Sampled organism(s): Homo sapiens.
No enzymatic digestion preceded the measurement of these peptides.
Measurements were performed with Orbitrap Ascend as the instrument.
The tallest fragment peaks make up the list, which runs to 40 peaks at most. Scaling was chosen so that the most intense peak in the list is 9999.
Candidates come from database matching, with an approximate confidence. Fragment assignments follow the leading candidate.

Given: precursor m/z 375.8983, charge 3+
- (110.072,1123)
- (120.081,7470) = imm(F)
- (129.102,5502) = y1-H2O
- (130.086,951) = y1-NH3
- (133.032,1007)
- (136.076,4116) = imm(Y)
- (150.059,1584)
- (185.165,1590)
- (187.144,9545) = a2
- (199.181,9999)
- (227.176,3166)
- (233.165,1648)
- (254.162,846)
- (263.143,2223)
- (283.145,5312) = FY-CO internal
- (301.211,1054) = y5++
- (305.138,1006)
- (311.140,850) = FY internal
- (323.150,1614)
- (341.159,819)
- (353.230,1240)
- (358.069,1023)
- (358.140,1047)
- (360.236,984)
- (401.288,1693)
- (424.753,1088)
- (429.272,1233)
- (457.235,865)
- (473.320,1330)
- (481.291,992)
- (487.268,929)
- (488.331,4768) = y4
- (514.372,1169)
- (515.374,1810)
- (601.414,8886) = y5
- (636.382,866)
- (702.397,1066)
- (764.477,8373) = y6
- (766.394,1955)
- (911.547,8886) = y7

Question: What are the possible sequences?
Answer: TLFYLGKRK 0.99
Likely co-fragmented peptide: RPVQKLIRL, 3+, precursor 374.92. Ions: 254.162 b2; 353.230 b3; 401.288 y3; 481.291 b4; 514.372 y4